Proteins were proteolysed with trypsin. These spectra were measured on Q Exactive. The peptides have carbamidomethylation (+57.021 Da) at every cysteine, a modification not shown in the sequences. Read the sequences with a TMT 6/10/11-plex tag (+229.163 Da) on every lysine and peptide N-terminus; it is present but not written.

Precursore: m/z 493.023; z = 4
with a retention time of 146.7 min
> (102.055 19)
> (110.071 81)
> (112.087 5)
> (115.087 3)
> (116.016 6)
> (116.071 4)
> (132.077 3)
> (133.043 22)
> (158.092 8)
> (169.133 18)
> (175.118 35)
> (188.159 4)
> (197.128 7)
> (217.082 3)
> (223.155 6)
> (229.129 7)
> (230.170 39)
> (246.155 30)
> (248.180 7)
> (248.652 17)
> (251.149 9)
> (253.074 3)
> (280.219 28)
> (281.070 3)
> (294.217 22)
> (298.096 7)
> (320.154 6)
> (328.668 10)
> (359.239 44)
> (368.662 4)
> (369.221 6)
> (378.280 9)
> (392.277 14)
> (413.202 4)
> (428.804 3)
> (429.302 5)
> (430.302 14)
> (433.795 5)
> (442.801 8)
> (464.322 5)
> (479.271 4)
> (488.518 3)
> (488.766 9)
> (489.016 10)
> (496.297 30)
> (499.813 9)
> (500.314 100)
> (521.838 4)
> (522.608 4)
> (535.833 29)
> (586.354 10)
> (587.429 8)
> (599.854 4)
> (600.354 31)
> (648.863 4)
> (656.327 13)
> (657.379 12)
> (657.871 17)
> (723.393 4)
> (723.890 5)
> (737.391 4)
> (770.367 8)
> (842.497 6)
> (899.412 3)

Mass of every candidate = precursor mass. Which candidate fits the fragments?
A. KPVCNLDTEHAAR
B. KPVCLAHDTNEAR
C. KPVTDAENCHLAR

Choice C, KPVTDAENCHLAR. b and y ions that find a matching peak: 5 for A, 5 for B and 18 for C.

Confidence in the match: 0.99
Peak annotations: imm(E) = 102.055, imm(H) = 110.071, imm(R-NH3) = 112.087, imm(C(cam)) = 133.043, y1-NH3 = 158.092, int(PV-CO) = 169.133, y1 = 175.118, int(PV) = 197.128, int(TD) = 217.082, int(HL-CO) = 223.155, y2-NH3 = 229.129, whole tag = 230.170, y2 = 246.155, y4++ = 248.652, int(HL) = 251.149, b1++ = 294.217, int(CH) = 298.096, y5-NH3++ = 320.154, y5++ = 328.668, y3 = 359.239, b3++ = 392.277, int(PVTD) = 413.202, b4-H2O++ = 433.795, b4++ = 442.801, y4-NH3 = 479.271, prec-H2O++++ = 488.518, prec-NH3++++ = 488.766, prec-NH3++++ 13C = 489.016, y4 = 496.297, b5++ = 500.314, b6++ = 535.833, b1 = 587.429, b7++ = 600.354, b8-NH3++ = 648.863, y5 = 656.327, b8++ = 657.379, b9++ = 737.391, y6 = 770.367, y7 = 899.412